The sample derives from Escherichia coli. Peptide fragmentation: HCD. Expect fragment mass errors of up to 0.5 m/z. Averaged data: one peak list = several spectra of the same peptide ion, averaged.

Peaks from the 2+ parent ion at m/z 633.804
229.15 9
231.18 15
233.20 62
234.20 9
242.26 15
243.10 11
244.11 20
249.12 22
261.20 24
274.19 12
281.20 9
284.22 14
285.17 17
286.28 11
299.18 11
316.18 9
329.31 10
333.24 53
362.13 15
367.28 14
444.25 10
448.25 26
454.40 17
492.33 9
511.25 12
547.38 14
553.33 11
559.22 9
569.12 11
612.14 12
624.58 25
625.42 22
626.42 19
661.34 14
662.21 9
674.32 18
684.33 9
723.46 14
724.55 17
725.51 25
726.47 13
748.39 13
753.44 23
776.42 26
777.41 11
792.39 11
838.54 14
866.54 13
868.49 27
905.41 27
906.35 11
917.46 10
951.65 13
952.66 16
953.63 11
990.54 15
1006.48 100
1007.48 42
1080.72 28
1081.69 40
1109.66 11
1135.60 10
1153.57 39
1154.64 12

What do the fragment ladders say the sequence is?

The precursor's neutral mass is 1265.593 Da, given m/z 633.804 and charge 2+.

y series, read from the C-terminus, beginning at water plus a proton (19.018):
y2 333.24: +314.22 = perhaps K/Q + W (order unknown)
y3 448.25: +115.01 = D
y4 547.38: +99.13 = V
y5 661.34: +113.96 = N
y6 776.42: +115.08 = D
y7 905.41: +128.99 = E
y8 1006.48: +101.07 = T
y9 1153.57: +147.09 = F
MH+ minus the last y ion: 113.03 = L/I

b series, reading in from the N-terminus, initial value a proton (1.007):
b2 261.20: +260.19 = perhaps E + M, or F + L/I, or L/I + M(+15.99), or P + Y (order unknown)
b3 362.13: +100.93 = T

Result: LFTEDNVD[314.22 Da], incomplete where a mass is shown. Read L as L or I.

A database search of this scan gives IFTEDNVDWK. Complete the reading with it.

314.22 Da is WK, whose residues add up to 314.174.
Total: 1265.593 Da calculated, 1265.593 Da from the precursor.

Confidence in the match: 99%
Fragment annotation: y2 = 333.24; y3 = 448.25; y4 = 547.38; y5 = 661.34; y6 = 776.42; y7 = 905.41; y8 = 1006.48; y9 = 1153.57; b2 = 261.20; b3 = 362.13; y2-NH3 = 316.18; b8-NH3 = 917.46; a2 = 233.20; y6 13C = 777.41; y7 13C = 906.35; y8 13C = 1007.48; y9 13C = 1154.64